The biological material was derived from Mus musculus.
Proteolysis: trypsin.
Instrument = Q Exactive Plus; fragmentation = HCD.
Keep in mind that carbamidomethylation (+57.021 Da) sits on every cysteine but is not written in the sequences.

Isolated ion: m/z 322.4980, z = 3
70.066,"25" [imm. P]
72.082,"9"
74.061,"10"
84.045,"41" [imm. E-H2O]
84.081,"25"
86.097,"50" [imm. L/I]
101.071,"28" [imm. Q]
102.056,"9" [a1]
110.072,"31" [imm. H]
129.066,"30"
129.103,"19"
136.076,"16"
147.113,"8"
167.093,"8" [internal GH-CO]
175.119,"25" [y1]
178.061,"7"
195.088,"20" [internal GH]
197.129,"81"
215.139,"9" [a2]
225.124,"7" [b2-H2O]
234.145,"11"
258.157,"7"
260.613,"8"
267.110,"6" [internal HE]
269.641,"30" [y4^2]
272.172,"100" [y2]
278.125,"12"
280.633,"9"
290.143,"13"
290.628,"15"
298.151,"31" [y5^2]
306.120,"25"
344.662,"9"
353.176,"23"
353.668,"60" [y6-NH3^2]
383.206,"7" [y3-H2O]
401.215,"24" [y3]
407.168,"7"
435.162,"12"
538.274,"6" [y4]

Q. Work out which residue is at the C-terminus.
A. Arginine, R.

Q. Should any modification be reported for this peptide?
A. No reportable modification.

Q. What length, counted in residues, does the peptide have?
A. The peptide is 8 residues long.

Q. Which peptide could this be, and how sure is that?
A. EIQGHEPR [99%]

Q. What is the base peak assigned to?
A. That's y2 at m/z 272.172, in other words the last 2 residues (PR), charge 1+.

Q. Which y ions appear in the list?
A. y1, y2, y3, y4 and y5.

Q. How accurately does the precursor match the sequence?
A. The calculated m/z is 322.4982, so the error is -0.5 ppm.